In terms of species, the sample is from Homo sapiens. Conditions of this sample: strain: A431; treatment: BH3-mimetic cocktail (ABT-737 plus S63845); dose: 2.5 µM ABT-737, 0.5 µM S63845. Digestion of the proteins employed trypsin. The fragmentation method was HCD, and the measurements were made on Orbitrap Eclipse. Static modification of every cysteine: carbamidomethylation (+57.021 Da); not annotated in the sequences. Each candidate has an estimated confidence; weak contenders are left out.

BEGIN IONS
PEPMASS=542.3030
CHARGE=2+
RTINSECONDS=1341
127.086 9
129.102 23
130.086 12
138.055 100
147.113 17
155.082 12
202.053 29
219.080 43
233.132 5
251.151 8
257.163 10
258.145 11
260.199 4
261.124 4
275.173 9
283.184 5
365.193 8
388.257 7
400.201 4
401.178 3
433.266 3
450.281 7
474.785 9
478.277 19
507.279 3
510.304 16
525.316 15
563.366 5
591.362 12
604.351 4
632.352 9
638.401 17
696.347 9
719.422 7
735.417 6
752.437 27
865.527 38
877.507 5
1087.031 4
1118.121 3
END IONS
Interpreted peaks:
  147.113 y1
  275.173 y2
  388.257 y3
  525.316 y4
  638.401 y5
  752.437 y6
  865.527 y7
  433.266 y7^2
  219.080 b2
  696.347 b6
  129.102 y1-18
  130.086 y1-17
  257.163 y2-18
  258.145 y2-17
  735.417 y6-17
  155.082 b2-64
  632.352 b6-64
  510.304 prec-64^2
  365.193 int NLH
  478.277 int INLH
Hits:
1) AM(+15.99)INLHIQK | very high, 99%
Modifications: oxidation on M2 | Molecular formula: C47H82N14O13S | Monoisotopic mass: 1082.5907 Da | Share of listed intensity explained: 58% | Bond coverage: 7 of 8 | Protein match: CDGSH iron-sulfur domain-containing protein 1 (CISD1, Q9NZ45) | Stretches of unproven order: A1-M2